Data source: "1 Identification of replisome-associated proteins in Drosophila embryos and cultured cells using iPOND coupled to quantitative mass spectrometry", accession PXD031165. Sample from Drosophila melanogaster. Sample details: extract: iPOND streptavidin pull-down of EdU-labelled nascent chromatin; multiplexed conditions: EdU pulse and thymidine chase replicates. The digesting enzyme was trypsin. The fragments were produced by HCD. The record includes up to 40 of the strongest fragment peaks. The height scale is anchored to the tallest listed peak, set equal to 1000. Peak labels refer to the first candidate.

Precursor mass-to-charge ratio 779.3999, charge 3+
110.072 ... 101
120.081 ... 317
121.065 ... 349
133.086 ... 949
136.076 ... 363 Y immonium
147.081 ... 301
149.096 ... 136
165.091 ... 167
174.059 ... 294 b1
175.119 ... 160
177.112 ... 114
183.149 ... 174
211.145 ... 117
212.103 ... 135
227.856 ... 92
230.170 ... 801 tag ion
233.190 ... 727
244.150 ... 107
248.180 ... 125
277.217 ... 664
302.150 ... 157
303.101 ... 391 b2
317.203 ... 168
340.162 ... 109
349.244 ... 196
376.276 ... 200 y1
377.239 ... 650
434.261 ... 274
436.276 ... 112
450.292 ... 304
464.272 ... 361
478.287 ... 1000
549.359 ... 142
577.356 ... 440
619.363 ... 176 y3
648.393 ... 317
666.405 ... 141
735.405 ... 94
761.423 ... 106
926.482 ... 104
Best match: [Acetyl]-MEMLPNQTIYINNLNEK[TMT6plex] (fairly confident)
Mods: acetylation on the N-terminus and a TMT 6/10/11-plex tag on K17
Elemental formula: C99[13C]4H167N24[15N]O32S2
Theoretical neutral mass: 2335.1755 Da
Error: +1.0 ppm
Explained intensity: 19%
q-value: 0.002
Source protein: U1 small nuclear ribonucleoprotein A (snf, P43332)
Position in protein: 1-17
Species: Drosophila melanogaster
Order taken from the database: M3-L14, N15-E16